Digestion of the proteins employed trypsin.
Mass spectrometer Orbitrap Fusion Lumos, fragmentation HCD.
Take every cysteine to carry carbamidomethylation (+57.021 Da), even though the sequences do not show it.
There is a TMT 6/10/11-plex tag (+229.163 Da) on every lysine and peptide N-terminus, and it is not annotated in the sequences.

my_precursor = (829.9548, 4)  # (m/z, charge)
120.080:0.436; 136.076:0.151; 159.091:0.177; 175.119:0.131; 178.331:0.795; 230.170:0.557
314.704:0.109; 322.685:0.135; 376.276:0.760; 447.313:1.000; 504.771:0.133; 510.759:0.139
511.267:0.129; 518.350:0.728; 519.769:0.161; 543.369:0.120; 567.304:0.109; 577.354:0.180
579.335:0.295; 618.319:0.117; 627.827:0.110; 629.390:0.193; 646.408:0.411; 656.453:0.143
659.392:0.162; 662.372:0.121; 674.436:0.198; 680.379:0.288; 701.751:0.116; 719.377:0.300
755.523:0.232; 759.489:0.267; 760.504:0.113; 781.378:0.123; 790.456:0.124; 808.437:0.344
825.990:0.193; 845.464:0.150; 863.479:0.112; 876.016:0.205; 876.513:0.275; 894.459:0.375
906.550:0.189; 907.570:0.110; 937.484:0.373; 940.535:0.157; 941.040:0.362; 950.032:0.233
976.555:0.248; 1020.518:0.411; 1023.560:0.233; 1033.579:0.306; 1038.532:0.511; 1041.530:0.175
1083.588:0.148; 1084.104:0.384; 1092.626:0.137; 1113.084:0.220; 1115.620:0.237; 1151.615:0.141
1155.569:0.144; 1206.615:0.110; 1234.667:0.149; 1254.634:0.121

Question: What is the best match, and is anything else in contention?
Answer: TFTTQETITNAETAKEWFLQAAK
ID confidence: near certain
Could also be: n/a

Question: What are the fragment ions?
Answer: Imm-F at 120.08, Imm-W at 159.09, tag ion at 230.17, y_1 at 376.28, y_2 at 447.31, y_3 at 518.35, b_3 at 579.34, y_4-NH3 at 629.39, y_4 at 646.41, int. ETAK at 659.39, b_4-H2O at 662.37, b_4 at 680.38, y_5 at 759.49, b_5 at 808.44, y_11^2 at 876.02, y_11^2 13C at 876.51, y_6 at 906.55, b_6 at 937.48, y_12^2 at 940.54, b_7-H2O at 1020.52, b_7 at 1038.53, y_15^2 at 1083.59, y_7 at 1092.63, b_16^2 at 1113.08, b_8 at 1151.62, b_9-H2O at 1234.67

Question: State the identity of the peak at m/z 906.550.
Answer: The peak at m/z 906.550 belongs to y_6, i.e. the last 6 residues (FLQAAK), charge 1+.

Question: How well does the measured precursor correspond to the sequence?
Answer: From the calculated m/z, 829.9563, an error of -1.8 ppm follows.

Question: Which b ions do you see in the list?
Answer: b3, b4, b5, b6, b7, b8 and b16.